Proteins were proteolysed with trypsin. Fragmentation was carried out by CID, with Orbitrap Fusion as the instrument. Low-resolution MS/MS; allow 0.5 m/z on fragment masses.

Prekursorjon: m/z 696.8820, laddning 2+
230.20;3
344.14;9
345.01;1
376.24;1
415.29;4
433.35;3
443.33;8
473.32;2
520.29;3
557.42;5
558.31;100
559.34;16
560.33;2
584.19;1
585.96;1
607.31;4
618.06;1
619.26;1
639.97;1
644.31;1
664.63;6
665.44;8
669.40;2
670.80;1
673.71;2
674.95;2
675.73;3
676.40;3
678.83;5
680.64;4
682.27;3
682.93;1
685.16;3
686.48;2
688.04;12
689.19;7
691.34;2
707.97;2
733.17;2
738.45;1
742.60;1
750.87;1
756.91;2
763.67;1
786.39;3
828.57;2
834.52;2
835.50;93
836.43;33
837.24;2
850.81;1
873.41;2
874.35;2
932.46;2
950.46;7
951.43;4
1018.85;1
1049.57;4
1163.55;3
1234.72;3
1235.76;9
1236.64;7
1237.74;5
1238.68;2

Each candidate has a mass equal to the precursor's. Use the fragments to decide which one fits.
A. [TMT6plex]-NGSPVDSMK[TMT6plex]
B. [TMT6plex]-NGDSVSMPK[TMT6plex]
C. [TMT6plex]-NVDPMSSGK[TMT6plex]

[TMT6plex]-NVDPMSSGK[TMT6plex], option C. Match counts for b and y ions: 3 for A, 5 for B and 13 for C.

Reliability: 0.99
Peak labels: b1 = 344.14, y1 = 376.24, y2 = 433.35, b2 = 443.33, y3 = 520.29, b3 = 558.31, b3 isotope = 559.34, y4 = 607.31, parent-18^2 = 688.04, b5 = 786.39, y6 = 835.50, y6 isotope = 836.43, b6 = 873.41, y7 = 950.46, y7 isotope = 951.43, y8 = 1049.57